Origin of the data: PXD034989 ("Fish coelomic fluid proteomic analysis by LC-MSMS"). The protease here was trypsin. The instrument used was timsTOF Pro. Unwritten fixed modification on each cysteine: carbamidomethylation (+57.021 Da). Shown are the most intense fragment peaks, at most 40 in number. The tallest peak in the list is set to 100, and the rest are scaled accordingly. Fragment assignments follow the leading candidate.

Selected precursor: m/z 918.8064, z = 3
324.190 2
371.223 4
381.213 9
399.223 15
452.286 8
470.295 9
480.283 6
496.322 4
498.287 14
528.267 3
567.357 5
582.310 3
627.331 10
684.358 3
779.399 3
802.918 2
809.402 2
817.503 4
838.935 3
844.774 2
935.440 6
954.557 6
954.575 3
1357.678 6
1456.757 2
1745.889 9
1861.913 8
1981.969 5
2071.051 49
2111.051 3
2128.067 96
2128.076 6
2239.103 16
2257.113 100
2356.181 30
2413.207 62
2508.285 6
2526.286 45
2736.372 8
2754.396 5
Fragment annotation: 2257.113: y20, 2413.207: y22, 2071.051: y18, 2526.286: y23, 2356.181: y21, 2239.103: y20-H2O, 399.223: b4, 498.287: b5, 627.331: b6, 1745.889: y15, 470.295: a5, 381.213: b4-H2O, 2508.285: y23-H2O, 954.557: y8, 480.283: b5-H2O, 1357.678: y11, 2128.076: y19, 2754.396: precursor, 567.357: y5, 817.503: y7, 496.322: y4, 2111.051: y19-NH3, 684.358: b7, 324.190: b3-H2O, 1456.757: y12
Call: EVLGVEGPIDAAFVCQDHHIAHVIK - high, 99%
Elemental formula: C123H192N34O36S
Theoretical neutral mass: 2753.3959 Da
Precursor mass error: +0.5 ppm
Bonds covered: 13 of 24
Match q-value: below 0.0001
Stretches of unproven order: E1-V2, P8-D10, A11-F13, C15-D17, H19-I20, H22-K25